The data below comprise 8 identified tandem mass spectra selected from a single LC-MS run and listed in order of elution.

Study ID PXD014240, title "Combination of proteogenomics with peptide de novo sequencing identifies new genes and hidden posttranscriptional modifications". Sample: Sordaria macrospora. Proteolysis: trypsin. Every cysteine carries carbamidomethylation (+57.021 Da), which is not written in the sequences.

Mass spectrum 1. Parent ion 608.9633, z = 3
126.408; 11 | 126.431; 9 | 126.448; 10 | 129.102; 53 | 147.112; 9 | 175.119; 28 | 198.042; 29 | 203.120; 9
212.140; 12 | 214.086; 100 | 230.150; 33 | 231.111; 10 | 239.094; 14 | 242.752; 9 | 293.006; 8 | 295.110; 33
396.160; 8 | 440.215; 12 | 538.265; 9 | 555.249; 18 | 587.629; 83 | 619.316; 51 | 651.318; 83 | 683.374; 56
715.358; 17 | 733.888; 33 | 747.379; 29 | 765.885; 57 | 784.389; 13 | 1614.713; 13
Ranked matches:
1) FM[Oxidation]TKPEGRDPEAM[Oxidation]KR [0.90]
What each peak is:
- y11^2, 651.318
- parent-64^3, 587.629
- y13^2, 765.885
- y11-64^2, 619.316
- y13-64^2, 733.888
- b2, 295.110
- y6, 747.379
- y1, 175.119
- internal PEGRD, 555.249
- y12^2, 715.358
- b2-64, 231.111
- y9^2, 538.265
- b3, 396.160

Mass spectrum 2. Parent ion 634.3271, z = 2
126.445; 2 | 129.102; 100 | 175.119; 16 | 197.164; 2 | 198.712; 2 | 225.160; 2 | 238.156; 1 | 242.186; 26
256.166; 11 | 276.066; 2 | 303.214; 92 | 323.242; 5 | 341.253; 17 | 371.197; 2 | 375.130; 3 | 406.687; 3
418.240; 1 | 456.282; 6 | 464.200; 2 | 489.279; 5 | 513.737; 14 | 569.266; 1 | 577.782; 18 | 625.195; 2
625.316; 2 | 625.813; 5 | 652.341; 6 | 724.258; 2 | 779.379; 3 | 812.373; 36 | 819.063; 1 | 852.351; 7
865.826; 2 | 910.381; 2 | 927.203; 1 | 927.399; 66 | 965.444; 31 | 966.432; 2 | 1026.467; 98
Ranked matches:
1) LKVDCYADKR [0.99]
What each peak is:
- y8, 1026.467
- y2, 303.214
- y7, 927.399
- y6, 812.373
- b8, 965.444
- b2, 242.186
- y9^2, 577.782
- b3, 341.253
- y1, 175.119
- y8^2, 513.737
- b4, 456.282
- y5, 652.341
- parent-17^2, 625.813
- y4, 489.279
- b3-18, 323.242
- b6, 779.379
- internal VDC, 375.130
- y6^2, 406.687
- y7^2, 464.200
- b2-17, 225.160
- parent-18^2, 625.316
- internal DC, 276.066
- y9-17^2, 569.266
- y3, 418.240

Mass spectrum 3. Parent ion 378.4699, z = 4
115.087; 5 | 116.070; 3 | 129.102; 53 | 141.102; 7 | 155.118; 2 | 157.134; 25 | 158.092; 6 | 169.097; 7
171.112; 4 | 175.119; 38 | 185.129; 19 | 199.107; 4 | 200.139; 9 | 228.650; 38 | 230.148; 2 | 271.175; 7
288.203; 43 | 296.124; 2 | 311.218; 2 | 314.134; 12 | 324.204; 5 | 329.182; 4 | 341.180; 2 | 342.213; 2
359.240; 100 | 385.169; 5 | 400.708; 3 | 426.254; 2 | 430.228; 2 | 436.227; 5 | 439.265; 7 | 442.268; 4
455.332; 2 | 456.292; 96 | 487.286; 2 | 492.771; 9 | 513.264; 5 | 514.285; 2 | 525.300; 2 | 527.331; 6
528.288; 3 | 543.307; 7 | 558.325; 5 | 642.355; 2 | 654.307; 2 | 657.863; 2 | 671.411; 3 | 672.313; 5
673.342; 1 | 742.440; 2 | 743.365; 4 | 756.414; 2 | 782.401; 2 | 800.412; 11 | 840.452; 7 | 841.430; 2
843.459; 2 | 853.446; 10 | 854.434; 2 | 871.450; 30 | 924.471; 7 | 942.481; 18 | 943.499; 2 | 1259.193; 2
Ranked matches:
1) IAKETKPTDAPALR [0.99]
What each peak is:
- y3, 359.240
- y4, 456.292
- y2, 288.203
- y4^2, 228.650
- y1, 175.119
- a2, 157.134
- b2, 185.129
- internal PTD, 314.134
- internal AK, 200.139
- b9^2, 492.771
- internal AP-28, 141.102
- internal AP, 169.097
- y2-17, 271.175
- y8, 840.452
- y4-17, 439.265
- b5, 543.307
- y1-17, 158.092
- y5, 527.331
- internal PTDA, 385.169
- internal PT-28, 171.112
- internal AKE, 329.182
- b4, 442.268
- internal PT, 199.107
- b6, 671.411
- b10^2, 528.288
- y3-17, 342.213
- internal KETK, 487.286
- internal PTD-18, 296.124
- y6, 642.355
- b5-18, 525.300
- b8-18^2, 426.254
- internal AKET, 430.228
- internal TK, 230.148

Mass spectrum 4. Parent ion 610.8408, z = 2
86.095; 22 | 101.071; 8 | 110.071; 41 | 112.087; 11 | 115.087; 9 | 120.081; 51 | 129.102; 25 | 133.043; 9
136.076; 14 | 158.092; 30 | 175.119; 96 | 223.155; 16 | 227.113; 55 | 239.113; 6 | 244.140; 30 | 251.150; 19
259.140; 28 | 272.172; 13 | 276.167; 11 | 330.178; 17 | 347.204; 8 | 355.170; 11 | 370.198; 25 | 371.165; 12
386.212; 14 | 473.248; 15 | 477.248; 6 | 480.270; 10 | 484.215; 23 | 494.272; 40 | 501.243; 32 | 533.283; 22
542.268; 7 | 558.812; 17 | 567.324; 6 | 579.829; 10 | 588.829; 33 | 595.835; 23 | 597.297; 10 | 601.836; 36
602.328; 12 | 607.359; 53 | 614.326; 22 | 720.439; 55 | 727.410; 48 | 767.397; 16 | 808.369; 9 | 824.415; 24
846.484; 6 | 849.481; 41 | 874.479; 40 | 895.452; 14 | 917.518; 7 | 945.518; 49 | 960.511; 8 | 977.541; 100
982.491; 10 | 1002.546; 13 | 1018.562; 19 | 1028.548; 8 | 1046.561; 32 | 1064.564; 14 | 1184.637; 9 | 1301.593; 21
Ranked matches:
1) SRQEIIFATR [0.99]
What each peak is:
- y8, 977.541
- y1, 175.119
- y6, 720.439
- b2-17, 227.113
- y5, 607.359
- immonium F, 120.081
- b8, 945.518
- b6, 727.410
- y7, 849.481
- y4, 494.272
- b7, 874.479
- parent-18^2, 601.836
- b4, 501.243
- b9, 1046.561
- y1-17, 158.092
- b2, 244.140
- y2-17, 259.140
- b4-17, 484.215
- b5, 614.326
- immonium L/I, 86.095
- a9, 1018.562
- y3-17, 330.178
- y9-17^2, 558.812
- a4, 473.248
- parent-17^2, 602.328
- y2, 276.167
- immonium R-17, 112.087
- b3-17, 355.170
- y8-18^2, 480.270
- b5-17, 597.297
- immonium Q, 101.071
- y3, 347.204
- b9-18, 1028.548
- y8-17, 960.511
- a8, 917.518
- y4-17, 477.248
- a7, 846.484
- y9^2, 567.324

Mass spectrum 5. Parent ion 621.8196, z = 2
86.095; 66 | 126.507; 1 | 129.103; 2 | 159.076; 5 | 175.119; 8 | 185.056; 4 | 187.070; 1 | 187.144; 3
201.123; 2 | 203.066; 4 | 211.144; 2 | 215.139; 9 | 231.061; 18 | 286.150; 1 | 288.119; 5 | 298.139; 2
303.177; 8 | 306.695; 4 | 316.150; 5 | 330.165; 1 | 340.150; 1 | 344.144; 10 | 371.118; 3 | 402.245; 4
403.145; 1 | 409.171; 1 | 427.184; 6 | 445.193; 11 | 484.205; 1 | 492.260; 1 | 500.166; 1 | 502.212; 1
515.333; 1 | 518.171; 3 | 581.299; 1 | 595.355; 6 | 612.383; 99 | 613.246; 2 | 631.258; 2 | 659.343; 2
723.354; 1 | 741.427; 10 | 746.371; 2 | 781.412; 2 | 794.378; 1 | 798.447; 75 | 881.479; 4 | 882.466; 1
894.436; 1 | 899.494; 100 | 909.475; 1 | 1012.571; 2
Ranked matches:
1) DDITGEPLVQR [0.99]
What each peak is:
- y8, 899.494
- y5, 612.383
- y7, 798.447
- immonium L/I, 86.095
- b2, 231.061
- b4, 445.193
- b3, 344.144
- y6, 741.427
- internal IT, 215.139
- y2, 303.177
- y1, 175.119
- y5-17, 595.355
- b4-18, 427.184
- internal TGE, 288.119
- internal TG, 159.076
- a3, 316.150
- y5^2, 306.695
- a2, 203.066
- y3, 402.245
- y8-18, 881.479
- internal IT-28, 187.144
- y9, 1012.571
- internal PL, 211.144
- b6-18, 613.246
- b6, 631.258
- y8-17, 882.466
- b5-18, 484.205
- y2-17, 286.150
- b5, 502.212
- internal DIT, 330.165
- y4, 515.333
- internal GE, 187.070

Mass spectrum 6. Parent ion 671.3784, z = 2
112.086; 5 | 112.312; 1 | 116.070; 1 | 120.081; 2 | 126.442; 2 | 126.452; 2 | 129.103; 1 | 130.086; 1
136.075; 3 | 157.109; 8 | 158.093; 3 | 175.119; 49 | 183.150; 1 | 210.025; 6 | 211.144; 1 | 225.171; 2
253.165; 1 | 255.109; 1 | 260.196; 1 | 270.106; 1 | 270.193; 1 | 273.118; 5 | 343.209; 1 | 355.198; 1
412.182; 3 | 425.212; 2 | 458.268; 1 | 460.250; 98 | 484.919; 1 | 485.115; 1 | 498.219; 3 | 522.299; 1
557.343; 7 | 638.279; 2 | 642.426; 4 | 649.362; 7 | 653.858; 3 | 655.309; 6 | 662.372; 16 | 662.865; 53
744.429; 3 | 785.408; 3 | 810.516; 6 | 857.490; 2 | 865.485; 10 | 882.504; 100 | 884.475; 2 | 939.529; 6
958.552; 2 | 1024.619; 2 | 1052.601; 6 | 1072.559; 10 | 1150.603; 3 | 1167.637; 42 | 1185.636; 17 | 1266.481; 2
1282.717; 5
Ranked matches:
1) RLTSVLPDGLDR [0.99]
What each peak is:
- b8, 882.504
- y4, 460.250
- parent-17^2, 662.865
- y1, 175.119
- b11, 1167.637
- y11, 1185.636
- parent-18^2, 662.372
- b8-17, 865.485
- y10, 1072.559
- y1-18, 157.109
- b5, 557.343
- b9, 939.529
- b10, 1052.601
- y6-17, 655.309
- y2-17, 273.118
- immonium R-17, 112.086
- b11-17, 1150.603
- y7, 785.408
- y1-17, 158.093
- internal PDGLD, 498.219
- a10, 1024.619
- y8, 884.475
- internal LP, 211.144
- b2-17, 253.165
- internal PDG, 270.106
- b4, 458.268
- internal LP-28, 183.150
- b2, 270.193

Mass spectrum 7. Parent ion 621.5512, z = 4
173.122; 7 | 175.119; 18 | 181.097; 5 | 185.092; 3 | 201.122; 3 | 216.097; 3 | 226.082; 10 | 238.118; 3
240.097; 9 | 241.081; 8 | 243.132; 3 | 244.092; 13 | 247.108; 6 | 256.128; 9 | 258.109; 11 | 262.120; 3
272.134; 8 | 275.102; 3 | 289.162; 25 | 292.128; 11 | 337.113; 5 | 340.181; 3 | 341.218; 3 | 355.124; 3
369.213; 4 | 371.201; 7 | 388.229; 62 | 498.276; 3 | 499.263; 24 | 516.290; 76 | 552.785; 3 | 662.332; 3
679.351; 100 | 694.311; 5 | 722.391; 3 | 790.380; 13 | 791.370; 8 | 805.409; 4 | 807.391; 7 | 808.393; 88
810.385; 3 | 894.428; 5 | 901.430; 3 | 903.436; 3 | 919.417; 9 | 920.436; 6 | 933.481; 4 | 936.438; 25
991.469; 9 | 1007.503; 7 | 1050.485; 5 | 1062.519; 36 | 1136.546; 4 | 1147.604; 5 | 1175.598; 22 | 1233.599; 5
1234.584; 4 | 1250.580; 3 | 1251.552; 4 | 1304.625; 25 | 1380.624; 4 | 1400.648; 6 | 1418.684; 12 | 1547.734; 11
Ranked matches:
1) APSLGELHQELENEQEYQVNR [0.99]
What each peak is:
- y5, 679.351
- y6, 808.393
- y4, 516.290
- y3, 388.229
- b10, 1062.519
- b12, 1304.625
- y7, 936.438
- y2, 289.162
- y4-17, 499.263
- b11, 1175.598
- y1, 175.119
- y6-18, 790.380
- internal EN, 244.092
- b13, 1418.684
- internal QE, 258.109
- b14, 1547.734
- internal YQ, 292.128
- internal EN-18, 226.082
- y7-17, 919.417
- internal QE-18, 240.097
- b3, 256.128
- y6-17, 791.370
- y2-17, 272.134
- y3-17, 371.201
- a11, 1147.604
- b8, 805.409
- b9, 933.481
- b4, 369.213
- y4-18, 498.276
- internal EN-28, 216.097
- internal SL, 201.122
- b3-18, 238.118
- y5^2, 340.181
- y5-17, 662.332
- a4, 341.218
- internal EL, 243.132
- internal PS, 185.092

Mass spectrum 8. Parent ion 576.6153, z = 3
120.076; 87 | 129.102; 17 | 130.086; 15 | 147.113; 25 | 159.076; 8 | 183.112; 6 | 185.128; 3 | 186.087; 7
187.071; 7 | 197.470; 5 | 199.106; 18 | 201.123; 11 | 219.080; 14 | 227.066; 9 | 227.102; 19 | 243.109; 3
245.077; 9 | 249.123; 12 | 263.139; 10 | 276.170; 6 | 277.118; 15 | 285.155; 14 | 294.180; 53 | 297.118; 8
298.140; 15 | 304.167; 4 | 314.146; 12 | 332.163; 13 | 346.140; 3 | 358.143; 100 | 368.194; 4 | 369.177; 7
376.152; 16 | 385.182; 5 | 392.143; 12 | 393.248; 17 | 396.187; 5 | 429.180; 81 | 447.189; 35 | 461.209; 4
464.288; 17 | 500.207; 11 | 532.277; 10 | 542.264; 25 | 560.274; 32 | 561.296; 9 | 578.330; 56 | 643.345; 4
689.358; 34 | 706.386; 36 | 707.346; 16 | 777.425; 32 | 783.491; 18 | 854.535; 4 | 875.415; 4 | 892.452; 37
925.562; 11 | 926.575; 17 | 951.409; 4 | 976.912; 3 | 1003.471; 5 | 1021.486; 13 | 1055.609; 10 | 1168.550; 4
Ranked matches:
1) EVM[Oxidation]ALFEDAQNAVFK [0.99]
What each peak is:
- b3-18, 358.143
- b4-18, 429.180
- y5, 578.330
- y2, 294.180
- y8, 892.452
- y6, 706.386
- b4, 447.189
- y6-17, 689.358
- b5, 560.274
- y7, 777.425
- y1, 147.113
- b5-18, 542.264
- y1-18, 129.102
- y4, 464.288
- y3, 393.248
- b3, 376.152
- b6, 707.346
- internal FE, 277.118
- y1-17, 130.086
- internal NAV, 285.155
- internal M[Oxidation]A, 219.080
- y9, 1021.486
- internal M[Oxidation]AL, 332.163
- internal FE-28, 249.123
- internal FED, 392.143
- internal AQN, 314.146
- a2, 201.123
- a5, 532.277
- internal ED, 245.077
- y5-17, 561.296
- internal ED-18, 227.066
- internal DA-28, 159.076
- internal NA, 186.087
- internal DA, 187.071
- y2-18, 276.170
- internal AQNA, 385.182
- y9-18, 1003.471
- y8-17, 875.415
- y10, 1168.550
- b6-64, 643.345
- b8, 951.409
- internal AL, 185.128
- internal QN, 243.109